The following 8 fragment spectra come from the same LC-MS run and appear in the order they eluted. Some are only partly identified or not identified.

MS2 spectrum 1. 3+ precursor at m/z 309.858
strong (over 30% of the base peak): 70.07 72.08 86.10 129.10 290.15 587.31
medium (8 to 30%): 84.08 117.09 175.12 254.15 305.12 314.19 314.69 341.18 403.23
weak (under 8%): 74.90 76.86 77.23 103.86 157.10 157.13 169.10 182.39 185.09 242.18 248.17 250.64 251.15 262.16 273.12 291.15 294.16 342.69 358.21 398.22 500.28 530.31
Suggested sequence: IKPSPIDR isolated at M+2
Assignment confidence: 0.55
Runners-up: KLPSPLDR isolated at M+2 - 0.30
The evidence is split between these peptides.
Precursor neutral mass: 926.552 Da (M+2 peak)
Ions assigned under the best match: y1 at 175.12; y2 at 290.15; y3 at 403.23; y4 at 500.28; y4(2+) at 250.64; y5 at 587.31; y5(2+) at 294.16; y6(2+) at 342.69; b2 at 242.18; b5(2+) at 262.16; y2-17 at 273.12; y7-17(2+) at 398.22; int PS-28 at 157.10; int PS at 185.09; imm(P) at 70.07; imm(K-17) at 84.08; imm(L/I) at 86.10

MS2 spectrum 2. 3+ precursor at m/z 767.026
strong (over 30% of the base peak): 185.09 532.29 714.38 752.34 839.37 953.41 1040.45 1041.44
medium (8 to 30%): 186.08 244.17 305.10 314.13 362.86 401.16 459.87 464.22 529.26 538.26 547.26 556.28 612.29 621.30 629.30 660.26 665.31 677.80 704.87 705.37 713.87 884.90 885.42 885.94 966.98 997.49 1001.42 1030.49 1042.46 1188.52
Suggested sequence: SPESKPPATTNFSNSSSNSTEK isolated at M+2
Assignment confidence: 0.90
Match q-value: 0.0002; Precursor neutral mass: 2298.056 Da (M+2 peak)
Ions assigned: y6 at 665.31; y7 at 752.34; y8 at 839.37; y9 at 953.41; y10 at 1040.45; y17(2+) at 884.90; b2 at 185.09; b3 at 314.13; b4 at 401.16; b5 at 529.26; b12(2+) at 629.30; b7-18 at 705.37; b11-17(2+) at 547.26

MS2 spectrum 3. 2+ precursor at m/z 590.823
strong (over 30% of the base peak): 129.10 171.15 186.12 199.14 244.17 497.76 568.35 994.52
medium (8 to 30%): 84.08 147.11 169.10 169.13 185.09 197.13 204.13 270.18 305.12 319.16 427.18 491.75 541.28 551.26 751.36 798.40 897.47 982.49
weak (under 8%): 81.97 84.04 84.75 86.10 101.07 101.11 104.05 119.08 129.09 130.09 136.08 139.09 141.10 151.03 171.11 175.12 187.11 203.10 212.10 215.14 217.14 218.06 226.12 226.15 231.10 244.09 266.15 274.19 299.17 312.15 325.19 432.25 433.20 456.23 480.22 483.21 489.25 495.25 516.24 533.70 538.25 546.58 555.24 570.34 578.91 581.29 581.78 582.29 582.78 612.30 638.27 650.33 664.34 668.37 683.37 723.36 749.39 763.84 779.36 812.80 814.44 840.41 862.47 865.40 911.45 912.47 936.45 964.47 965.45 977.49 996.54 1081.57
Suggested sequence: GKPVDDPNLPK isolated at M+1
Assignment confidence: 0.99
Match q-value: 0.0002; Precursor neutral mass: 1179.631 Da (M+1 peak)
Ions assigned: y1 at 147.11; y2 at 244.17; y5 at 568.35; y6 at 683.37; y7 at 798.40; y8 at 897.47; y9 at 994.52; y9(2+) at 497.76; b2 at 186.12; b6 at 612.30; y1-18 at 129.10; y1-17 at 130.09; y2-18 at 226.15; y9-17 at 977.49; y9-17(2+) at 489.25; b2-17 at 169.10; b3-17 at 266.15; int PVD at 312.15; int PNL at 325.19; int PVDD at 427.18; int PVDDPN at 638.27; imm(K-17) at 84.08; imm(L/I) at 86.10; imm(K) at 101.11

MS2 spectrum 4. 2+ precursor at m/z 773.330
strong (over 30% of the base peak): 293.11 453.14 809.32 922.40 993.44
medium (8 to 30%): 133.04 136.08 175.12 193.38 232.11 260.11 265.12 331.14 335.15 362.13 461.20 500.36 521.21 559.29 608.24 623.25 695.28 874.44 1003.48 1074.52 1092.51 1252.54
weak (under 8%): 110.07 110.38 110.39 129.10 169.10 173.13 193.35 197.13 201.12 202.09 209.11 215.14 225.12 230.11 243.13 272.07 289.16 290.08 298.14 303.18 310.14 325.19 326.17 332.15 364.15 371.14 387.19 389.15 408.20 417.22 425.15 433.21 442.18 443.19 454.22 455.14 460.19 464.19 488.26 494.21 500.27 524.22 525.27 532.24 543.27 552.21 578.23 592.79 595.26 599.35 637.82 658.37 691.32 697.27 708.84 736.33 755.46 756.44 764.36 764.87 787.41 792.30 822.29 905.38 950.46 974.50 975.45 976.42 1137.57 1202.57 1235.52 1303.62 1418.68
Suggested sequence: YEC[+57.0215]VAINSSGEC[+57.0215]R isolated at M+1
Assignment confidence: 0.99
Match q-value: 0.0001; Precursor neutral mass: 1544.645 Da (M+1 peak)
Ions assigned: y1 at 175.12; y2 at 335.15; y3 at 464.19; y4 at 521.21; y5 at 608.24; y6 at 695.28; y7 at 809.32; y8 at 922.40; y9 at 993.44; y10 at 1092.51; y11 at 1252.54; b2 at 293.11; b3 at 453.14; b4 at 552.21; b5 at 623.25; b6 at 736.33; y7-17 at 792.30; y8-17 at 905.38; y9-17 at 976.42; y11-17 at 1235.52; a2 at 265.12; a3 at 425.15; a4 at 524.22; a5 at 595.26; int C[+57.0215]V-28 at 232.11; int C[+57.0215]V at 260.11; int EC[+57.0215]-18 at 272.07; int EC[+57.0215] at 290.08; int C[+57.0215]VA at 331.14; int EC[+57.0215]V-18 at 371.14; int EC[+57.0215]V at 389.15; int EC[+57.0215]VA at 460.19; imm(C(cam)) at 133.04; imm(Y) at 136.08

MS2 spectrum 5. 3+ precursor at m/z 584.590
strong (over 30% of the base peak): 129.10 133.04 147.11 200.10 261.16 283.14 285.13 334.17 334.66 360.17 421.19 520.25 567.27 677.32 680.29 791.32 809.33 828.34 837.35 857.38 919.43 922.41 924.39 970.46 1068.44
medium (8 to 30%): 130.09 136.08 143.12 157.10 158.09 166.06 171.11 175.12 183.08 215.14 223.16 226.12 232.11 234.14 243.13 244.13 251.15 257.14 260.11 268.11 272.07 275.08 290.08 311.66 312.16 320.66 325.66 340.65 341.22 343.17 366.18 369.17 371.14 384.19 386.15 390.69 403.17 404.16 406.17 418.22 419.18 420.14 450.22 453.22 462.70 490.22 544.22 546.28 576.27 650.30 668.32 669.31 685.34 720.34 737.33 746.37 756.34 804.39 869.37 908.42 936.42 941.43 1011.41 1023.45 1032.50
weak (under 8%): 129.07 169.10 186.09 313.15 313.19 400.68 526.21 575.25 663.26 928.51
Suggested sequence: FHPANTC[+57.0215]LEC[+57.0215]VC[+57.0215]NK isolated at M+2
Assignment confidence: 0.99
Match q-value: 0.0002; Precursor neutral mass: 1750.748 Da (M+2 peak)
Ions assigned: y1 at 147.11; y2 at 261.16; y3 at 421.19; y4 at 520.25; y5 at 680.29; y5(2+) at 340.65; y6 at 809.33; y7 at 922.41; b2 at 285.13; b5 at 567.27; b6 at 668.32; b6(2+) at 334.66; b7 at 828.34; b8 at 941.43; y1-18 at 129.10; y1-17 at 130.09; y2-17 at 244.13; y3-17 at 404.16; y5-17 at 663.26; y6-18 at 791.32; b6-18 at 650.30; b6-18(2+) at 325.66; b7-17(2+) at 406.17; a2 at 257.14; int AN-28 at 158.09; int PA at 169.10; int AN at 186.09; int LE-28 at 215.14; int C[+57.0215]V-28 at 232.11; int LE at 243.13; int C[+57.0215]V at 260.11; int EC[+57.0215]-18 at 272.07; int C[+57.0215]N at 275.08; int PAN at 283.14; int EC[+57.0215] at 290.08; int PANT at 384.19; int C[+57.0215]VC[+57.0215] at 420.14; int PANTC[+57.0215] at 544.22; imm(C(cam)) at 133.04

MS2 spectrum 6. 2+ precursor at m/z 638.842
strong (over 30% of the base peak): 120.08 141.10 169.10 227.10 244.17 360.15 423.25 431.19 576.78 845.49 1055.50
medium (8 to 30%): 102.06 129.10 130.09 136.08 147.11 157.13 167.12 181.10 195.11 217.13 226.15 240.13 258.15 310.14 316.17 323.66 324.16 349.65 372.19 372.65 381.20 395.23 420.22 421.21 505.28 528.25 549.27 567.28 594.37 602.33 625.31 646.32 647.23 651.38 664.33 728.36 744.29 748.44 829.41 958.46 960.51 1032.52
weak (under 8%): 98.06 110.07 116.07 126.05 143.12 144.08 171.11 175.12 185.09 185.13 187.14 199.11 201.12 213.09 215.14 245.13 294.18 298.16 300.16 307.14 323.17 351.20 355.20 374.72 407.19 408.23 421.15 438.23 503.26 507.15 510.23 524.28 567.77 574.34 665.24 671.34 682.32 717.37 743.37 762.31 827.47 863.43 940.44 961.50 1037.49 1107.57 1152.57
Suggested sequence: APFDPPGPPGVPK isolated at M+1
Assignment confidence: 0.99
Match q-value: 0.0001; Precursor neutral mass: 1275.669 Da (M+1 peak)
Ions assigned: y1 at 147.11; y2 at 244.17; y6 at 594.37; y7 at 651.38; y8 at 748.44; y8(2+) at 374.72; y9 at 845.49; y9(2+) at 423.25; y10 at 960.51; y11 at 1107.57; b2 at 169.10; b3 at 316.17; b4 at 431.19; b5 at 528.25; b7 at 682.32; b11 at 1032.52; y1-18 at 129.10; y1-17 at 130.09; y2-18 at 226.15; b3-18 at 298.16; b5-18 at 510.23; a2 at 141.10; int PP-28 at 167.12; int DP-28 at 185.09; int PP at 195.11; int DP at 213.09; int DPP at 310.14; int PPGV at 351.20; int PFD at 360.15; int PPGPPG at 503.26; int PGPPGV at 505.28; imm(F) at 120.08

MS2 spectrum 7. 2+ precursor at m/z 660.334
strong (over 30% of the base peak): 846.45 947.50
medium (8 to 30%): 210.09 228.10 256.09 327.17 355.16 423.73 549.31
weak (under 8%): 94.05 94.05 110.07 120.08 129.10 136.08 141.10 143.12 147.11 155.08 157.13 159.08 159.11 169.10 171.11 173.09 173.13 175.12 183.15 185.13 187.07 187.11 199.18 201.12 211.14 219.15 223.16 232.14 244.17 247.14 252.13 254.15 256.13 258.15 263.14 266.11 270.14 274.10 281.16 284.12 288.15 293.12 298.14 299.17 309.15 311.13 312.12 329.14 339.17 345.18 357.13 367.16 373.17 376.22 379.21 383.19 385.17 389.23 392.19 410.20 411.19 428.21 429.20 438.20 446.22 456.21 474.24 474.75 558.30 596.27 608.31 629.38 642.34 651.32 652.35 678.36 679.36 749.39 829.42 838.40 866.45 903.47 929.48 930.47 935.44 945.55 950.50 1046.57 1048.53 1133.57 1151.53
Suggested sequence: [+27.9949]-ASSVTPAEGLFGR
Assignment confidence: 0.30
Runners-up: AS[+27.9949]SVTPAEGLFGR - 0.30; ASS[+27.9949]VTPAEGLFGR - 0.25
The peaks do not settle the modification site.
Precursor neutral mass: 1318.653 Da
Ions assigned under the best match: y1 at 175.12; y2 at 232.14; y3 at 379.21; y5 at 549.31; y6 at 678.36; y7 at 749.39; y8 at 846.45; y8(2+) at 423.73; y9 at 947.50; y10 at 1046.57; b2 at 187.07; b3 at 274.10; b4 at 373.17; y8-17 at 829.42; y9-18 at 929.48; y9-17 at 930.47; y11-18(2+) at 558.30; b3-18 at 256.09; b4-18 at 355.16; b5-18 at 456.21; a2 at 159.08; a4 at 345.18; prec-18(2+) at 651.32; int PA-28 at 141.10; int GL-28 at 143.12; int SV-28 at 159.11; int PA at 169.10; int GL at 171.11; int VT-28 at 173.13; int SV at 187.11; int VT at 201.12; int TPA-18 at 252.13; int TPA at 270.14; int SVT at 288.15; int PAE at 298.14; imm(F) at 120.08

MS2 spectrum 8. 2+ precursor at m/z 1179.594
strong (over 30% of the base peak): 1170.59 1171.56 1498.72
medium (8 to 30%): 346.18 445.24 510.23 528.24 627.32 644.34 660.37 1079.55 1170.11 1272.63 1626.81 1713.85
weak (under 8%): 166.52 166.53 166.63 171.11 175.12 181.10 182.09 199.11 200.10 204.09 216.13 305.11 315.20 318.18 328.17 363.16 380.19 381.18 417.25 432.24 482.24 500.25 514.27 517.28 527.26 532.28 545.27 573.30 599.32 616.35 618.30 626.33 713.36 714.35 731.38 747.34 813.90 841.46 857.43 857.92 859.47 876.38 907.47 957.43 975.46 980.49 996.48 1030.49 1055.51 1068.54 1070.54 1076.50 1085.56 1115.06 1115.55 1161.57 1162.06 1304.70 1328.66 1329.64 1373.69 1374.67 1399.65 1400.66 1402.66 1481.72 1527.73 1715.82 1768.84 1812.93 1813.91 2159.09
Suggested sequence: QAPTFVSKPEPVTVEEGEWAR isolated at M+1
Assignment confidence: 0.99
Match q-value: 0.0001; Precursor neutral mass: 2357.173 Da (M+1 peak)
Ions assigned: y1 at 175.12; y3 at 432.24; y5 at 618.30; y6 at 747.34; y7 at 876.38; y8 at 975.46; y9 at 1076.50; y11 at 1272.63; y13 at 1498.72; y14 at 1626.81; y14(2+) at 813.90; y15 at 1713.85; y15(2+) at 857.43; y16 at 1812.93; y17(2+) at 980.49; y19(2+) at 1079.55; y20(2+) at 1115.06; b2 at 200.10; b5 at 545.27; b6 at 644.34; b7 at 731.38; b8 at 859.47; b10 at 1085.56; y8-18 at 957.43; y19-18(2+) at 1070.54; b2-18 at 182.09; b4-18 at 380.19; b4-17 at 381.18; b5-18 at 527.26; b5-17 at 528.24; b6-18 at 626.33; b6-17 at 627.32; b7-18 at 713.36; b7-17 at 714.35; b8-18 at 841.46; b10-17 at 1068.54; a5 at 517.28; a6 at 616.35; prec-18(2+) at 1170.11; prec-17(2+) at 1170.59; int PT-28 at 171.11; int PT-18 at 181.10; int PT at 199.11; int SK at 216.13; int VSK at 315.20; int PTF-18 at 328.17; int PTF at 346.18; int PTFV at 445.24; int PTFVS at 532.28; int PTFVSK at 660.37; y20(2+) 13C at 1115.55

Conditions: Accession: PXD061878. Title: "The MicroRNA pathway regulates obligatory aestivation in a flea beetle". The biological source of the sample is Psylliodes chrysocephalus. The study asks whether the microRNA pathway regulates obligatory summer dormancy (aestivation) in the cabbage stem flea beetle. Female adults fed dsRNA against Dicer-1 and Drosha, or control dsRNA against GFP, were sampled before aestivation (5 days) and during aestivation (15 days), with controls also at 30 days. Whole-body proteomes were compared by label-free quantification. Sample conditions: material: whole body, adult females (pool of 4). Proteins were subjected to digestion with trypsin. Instrument: Q Exactive, HCD.